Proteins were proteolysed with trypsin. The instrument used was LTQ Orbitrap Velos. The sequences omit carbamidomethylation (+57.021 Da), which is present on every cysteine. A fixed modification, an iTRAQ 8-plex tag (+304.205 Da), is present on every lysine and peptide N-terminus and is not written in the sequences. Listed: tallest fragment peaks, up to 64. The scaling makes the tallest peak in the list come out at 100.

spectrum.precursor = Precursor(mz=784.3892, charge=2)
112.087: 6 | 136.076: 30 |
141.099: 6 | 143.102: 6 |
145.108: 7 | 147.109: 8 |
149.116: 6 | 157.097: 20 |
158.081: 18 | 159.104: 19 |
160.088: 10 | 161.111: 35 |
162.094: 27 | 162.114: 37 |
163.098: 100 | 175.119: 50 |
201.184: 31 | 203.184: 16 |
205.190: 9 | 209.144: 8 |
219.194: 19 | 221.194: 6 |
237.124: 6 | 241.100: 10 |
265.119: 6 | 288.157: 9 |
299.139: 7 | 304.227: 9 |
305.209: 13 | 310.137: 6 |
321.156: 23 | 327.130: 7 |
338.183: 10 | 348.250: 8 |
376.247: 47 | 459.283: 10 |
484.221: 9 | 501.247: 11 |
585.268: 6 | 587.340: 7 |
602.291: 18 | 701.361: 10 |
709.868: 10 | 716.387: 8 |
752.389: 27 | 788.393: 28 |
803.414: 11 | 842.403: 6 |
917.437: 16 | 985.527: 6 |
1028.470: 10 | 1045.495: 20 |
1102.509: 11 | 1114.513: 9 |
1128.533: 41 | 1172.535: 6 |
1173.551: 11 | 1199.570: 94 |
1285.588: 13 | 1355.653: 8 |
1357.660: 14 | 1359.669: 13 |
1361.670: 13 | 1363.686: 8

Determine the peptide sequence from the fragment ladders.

The precursor at m/z 784.3892, charge 2+, has a neutral mass of 1566.764 Da.

y-ion series, C-terminus onward, starting at 19.018 (water plus a proton):
y1 175.119: +156.101 = R
y2 338.183: +163.064 = Y
y3 501.247: +163.064 = Y
y4 602.291: +101.044 = T
y5 701.361: +99.070 = V
y6 788.393: +87.032 = S
y7 917.437: +129.044 = E
y8 1045.495: +128.058 = Q
Between the last y ion and the whole peptide (MH+): 522.28 = perhaps A + M(+15.99), or M + S, after taking off the terminal +304.21 (order unknown)

What the steps support is <gap 522.28>QESVTYYR; they leave the rest open.

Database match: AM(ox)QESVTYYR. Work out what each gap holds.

The gap of 522.28 is (itraq8)-AM(ox), calculated 522.278.
Peptide mass: 1566.765 Da (calculated).

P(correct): 99%
Peaks accounted for: y1 at 175.119 | b1 at 376.247 | y9-CH4SO at 1128.533 | imm(Y) at 136.076 | y6 at 788.393 | p-CH4SO++ at 752.389 | y2-NH3 at 321.156 | y8 at 1045.495 | y4 at 602.291 | y7 at 917.437 | y3 at 501.247 | y8-NH3 at 1028.470 | y5 at 701.361 | y2 at 338.183 | int. SVT at 288.157 | y3-NH3 at 484.221 | b4-CH4SO at 716.387 | y4-NH3 at 585.268 | imm(R-NH3) at 112.087